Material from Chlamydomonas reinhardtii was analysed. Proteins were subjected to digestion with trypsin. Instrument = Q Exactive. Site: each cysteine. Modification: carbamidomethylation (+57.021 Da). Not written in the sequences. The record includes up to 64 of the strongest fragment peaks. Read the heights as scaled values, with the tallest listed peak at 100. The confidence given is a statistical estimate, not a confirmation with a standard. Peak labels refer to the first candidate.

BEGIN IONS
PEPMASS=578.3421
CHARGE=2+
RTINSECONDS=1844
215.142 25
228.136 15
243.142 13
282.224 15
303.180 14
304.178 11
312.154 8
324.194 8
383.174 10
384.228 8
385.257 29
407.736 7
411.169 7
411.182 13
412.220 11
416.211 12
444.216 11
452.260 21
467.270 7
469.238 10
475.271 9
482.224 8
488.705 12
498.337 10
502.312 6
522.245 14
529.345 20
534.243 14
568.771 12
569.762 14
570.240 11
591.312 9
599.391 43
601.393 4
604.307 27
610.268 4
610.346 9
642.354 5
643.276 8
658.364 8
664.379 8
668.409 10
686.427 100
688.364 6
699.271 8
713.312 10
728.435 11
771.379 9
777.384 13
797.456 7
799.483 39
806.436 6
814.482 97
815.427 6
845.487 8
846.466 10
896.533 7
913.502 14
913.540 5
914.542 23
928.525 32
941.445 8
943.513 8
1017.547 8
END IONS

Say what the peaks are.
215.142 is a2+, 324.194 is b3-H2O+, 385.257 is y3+, 407.736 is y7++, 498.337 is y4+, 599.391 is y5+, 668.409 is y6-H2O+, 686.427 is y6+, 797.456 is y7-NH3+, 814.482 is y7+, 896.533 is y8-NH3+, 913.540 is y8+

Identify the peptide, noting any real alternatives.
ELVQSTIPLR
Estimated probability: 99%
Further peaks fit a co-eluting peptide: EVEAAQLLAGR/2 at m/z 578.82, with 303.180 is y3+, 529.345 is y5+, 799.483 is y8+, 928.525 is y9+